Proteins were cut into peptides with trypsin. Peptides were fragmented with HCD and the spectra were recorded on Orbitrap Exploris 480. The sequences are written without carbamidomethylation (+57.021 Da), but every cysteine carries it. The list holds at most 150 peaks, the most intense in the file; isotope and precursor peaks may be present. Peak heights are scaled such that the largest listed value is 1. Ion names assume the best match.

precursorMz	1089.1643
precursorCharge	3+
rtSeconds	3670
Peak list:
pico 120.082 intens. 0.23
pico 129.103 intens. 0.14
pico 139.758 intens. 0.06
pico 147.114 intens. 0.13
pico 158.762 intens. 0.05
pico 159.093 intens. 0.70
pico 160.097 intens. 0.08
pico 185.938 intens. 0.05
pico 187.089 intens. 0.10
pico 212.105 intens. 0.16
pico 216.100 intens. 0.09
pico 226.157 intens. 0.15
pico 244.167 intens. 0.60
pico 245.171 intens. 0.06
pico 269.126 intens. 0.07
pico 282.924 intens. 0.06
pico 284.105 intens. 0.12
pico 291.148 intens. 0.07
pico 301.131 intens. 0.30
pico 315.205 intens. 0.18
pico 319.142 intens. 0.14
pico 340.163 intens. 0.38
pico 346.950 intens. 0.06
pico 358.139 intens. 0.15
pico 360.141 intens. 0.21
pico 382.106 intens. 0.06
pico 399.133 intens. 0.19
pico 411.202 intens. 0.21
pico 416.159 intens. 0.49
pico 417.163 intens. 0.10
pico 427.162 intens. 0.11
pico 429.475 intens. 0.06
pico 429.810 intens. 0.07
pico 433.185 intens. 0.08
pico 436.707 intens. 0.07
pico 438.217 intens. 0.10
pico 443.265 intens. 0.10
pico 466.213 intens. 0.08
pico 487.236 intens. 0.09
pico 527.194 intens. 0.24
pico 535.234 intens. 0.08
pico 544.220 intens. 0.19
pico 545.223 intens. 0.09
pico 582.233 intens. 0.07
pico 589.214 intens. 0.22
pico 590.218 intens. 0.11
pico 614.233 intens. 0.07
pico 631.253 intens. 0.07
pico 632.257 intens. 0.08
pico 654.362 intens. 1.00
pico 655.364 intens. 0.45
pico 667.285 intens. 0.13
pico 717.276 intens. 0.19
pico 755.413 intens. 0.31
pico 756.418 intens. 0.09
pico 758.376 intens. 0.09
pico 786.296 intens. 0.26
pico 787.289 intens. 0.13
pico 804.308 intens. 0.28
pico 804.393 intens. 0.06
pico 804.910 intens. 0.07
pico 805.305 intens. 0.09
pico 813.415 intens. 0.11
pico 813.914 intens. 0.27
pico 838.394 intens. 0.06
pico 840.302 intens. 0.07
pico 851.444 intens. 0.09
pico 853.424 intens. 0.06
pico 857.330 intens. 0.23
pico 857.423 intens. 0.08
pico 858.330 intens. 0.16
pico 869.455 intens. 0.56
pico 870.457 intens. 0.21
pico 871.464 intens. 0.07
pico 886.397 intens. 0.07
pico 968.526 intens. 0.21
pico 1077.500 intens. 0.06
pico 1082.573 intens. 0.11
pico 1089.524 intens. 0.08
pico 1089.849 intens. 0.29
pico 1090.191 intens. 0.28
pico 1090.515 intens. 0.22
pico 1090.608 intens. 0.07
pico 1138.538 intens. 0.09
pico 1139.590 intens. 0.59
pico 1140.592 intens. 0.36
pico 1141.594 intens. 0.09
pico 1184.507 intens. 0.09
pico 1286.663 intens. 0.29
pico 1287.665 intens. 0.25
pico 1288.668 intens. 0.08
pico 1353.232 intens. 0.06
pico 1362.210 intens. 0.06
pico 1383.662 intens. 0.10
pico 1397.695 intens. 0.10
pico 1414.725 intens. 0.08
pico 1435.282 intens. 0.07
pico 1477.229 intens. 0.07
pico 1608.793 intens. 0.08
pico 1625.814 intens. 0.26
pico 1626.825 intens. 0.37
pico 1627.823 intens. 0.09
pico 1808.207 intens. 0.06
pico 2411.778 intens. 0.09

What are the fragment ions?
147.114 y(1)+, 244.167 y(2)+, 315.205 y(3)+, 443.265 y(4)+, 654.362 y(6)+, 755.413 y(7)+, 869.455 y(8)+, 968.526 y(9)+, 1082.573 y(10)+, 1139.590 y(11)+, 1286.663 y(12)+, 1414.725 y(13)+, 1625.814 y(15)+, 813.415 y(15)++, 360.141 b(2)+, 589.214 b(4)+, 717.276 b(5)+, 804.308 b(6)+, 129.103 y(1)-H2O+, 226.157 y(2)-H2O+, 851.444 y(8)-H2O+, 1397.695 y(13)-NH3+, 1608.793 y(15)-NH3+, 804.910 y(15)-NH3++, 786.296 b(6)-H2O+, 787.289 b(6)-NH3+, 857.330 b(7)-H2O+, 212.105 int. PN, 216.100 int. QS, 301.131 int. WN, 319.142 int. FGN, 340.163 int. PNQ, 358.139 int. NDQ, 411.202 int. PNQA, 416.159 int. WND, 466.213 int. GFFN, 487.236 int. PNQF, 544.220 int. WNDQ, 120.082 imm F, 159.093 imm W, 160.097 imm W M+1, 245.171 y(2)+ M+1, 417.163 int. WND M+1, 545.223 int. WNDQ M+1, 590.218 b(4)+ M+1, 655.364 y(6)+ M+1, 756.418 y(7)+ M+1, 805.305 b(6)+ M+1, 858.330 b(7)-H2O+ M+1, 870.457 y(8)+ M+1, 871.464 y(8)+ M+2, 1140.592 y(11)+ M+1, 1141.594 y(11)+ M+2, 1287.665 y(12)+ M+1, 1288.668 y(12)+ M+2, 1626.825 y(15)+ M+1, 1627.823 y(15)+ M+2

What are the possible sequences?
[Acetyl]-MWNDQSAVGGGFFNSPNQFGNVNTPNQAPK (secure, 99%)